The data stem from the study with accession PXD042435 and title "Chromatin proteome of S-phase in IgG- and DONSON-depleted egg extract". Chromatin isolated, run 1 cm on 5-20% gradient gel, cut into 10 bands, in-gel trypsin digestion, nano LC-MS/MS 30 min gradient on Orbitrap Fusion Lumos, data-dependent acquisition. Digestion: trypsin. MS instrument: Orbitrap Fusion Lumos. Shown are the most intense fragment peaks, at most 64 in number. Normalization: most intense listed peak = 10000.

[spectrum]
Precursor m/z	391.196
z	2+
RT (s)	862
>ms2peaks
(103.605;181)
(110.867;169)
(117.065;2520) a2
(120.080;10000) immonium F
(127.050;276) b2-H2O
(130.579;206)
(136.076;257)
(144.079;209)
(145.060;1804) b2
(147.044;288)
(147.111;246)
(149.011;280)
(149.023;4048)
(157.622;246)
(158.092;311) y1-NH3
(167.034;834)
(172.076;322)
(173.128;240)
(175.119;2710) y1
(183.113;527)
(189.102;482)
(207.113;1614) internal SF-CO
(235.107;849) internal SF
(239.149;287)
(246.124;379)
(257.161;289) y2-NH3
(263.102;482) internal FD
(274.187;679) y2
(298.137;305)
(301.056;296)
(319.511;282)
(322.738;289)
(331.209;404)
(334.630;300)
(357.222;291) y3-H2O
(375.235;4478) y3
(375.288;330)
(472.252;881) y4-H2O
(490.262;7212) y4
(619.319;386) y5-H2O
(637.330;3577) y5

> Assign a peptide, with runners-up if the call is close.
GSFDTVR - firm

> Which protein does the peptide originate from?
Nuclear pore complex protein Nup153 (nup153.S, A0A1L8FSD4), residues 868 to 874.

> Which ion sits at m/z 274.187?
What appears at m/z 274.187 is y2, namely the last 2 residues (VR), charge 1+.